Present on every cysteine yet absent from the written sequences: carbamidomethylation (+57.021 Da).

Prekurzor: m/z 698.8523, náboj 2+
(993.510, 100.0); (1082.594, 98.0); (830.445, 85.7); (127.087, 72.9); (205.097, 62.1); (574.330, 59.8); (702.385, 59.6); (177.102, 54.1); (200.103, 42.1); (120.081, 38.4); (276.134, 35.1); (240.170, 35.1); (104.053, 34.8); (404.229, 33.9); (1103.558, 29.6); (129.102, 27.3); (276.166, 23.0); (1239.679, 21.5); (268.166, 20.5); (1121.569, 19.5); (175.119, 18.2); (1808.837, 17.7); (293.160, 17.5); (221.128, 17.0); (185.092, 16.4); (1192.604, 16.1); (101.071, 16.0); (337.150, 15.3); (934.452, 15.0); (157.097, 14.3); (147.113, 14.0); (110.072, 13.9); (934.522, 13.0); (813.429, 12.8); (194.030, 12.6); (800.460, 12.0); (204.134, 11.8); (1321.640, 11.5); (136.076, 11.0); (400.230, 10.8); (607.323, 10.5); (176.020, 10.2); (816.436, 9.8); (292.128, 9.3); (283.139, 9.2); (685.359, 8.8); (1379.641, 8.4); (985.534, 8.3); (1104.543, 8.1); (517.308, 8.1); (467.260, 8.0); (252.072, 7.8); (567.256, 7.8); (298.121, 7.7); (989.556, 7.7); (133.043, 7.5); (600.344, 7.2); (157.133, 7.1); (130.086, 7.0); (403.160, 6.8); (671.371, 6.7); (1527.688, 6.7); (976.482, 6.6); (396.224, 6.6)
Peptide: GFAQYQQGIQTR, 0.99
Chemical formula: C61H93N19O19
Calculated monoisotopic mass: 1395.6895 Da
Precursor mass error: +0.4 ppm
Explained intensity: 53%
Protein's organism: Nematostella vectensis
Neutral mass: 1395.690 Da
Assigned peaks:
101.071,imm(Q)
120.081,imm(F)
136.076,imm(Y)
175.119,y1
177.102,a2
200.103,int. AQ
205.097,b2
276.134,b3
276.166,y2
292.128,int. QY
404.229,y3
517.308,y4
567.256,b5
574.330,y5
685.359,y6-NH3
702.385,y6
830.445,y7
976.482,y8-NH3
993.510,y8
1103.558,y9-H2O
1104.543,y9-NH3
1121.569,y9
1192.604,y10

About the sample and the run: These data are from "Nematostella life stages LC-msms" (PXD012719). Biological source: Nematostella vectensis. Peptides were generated by digestion with trypsin. Instrument: Q Exactive. Charge deconvolution was applied to those fragments whose charge was readable.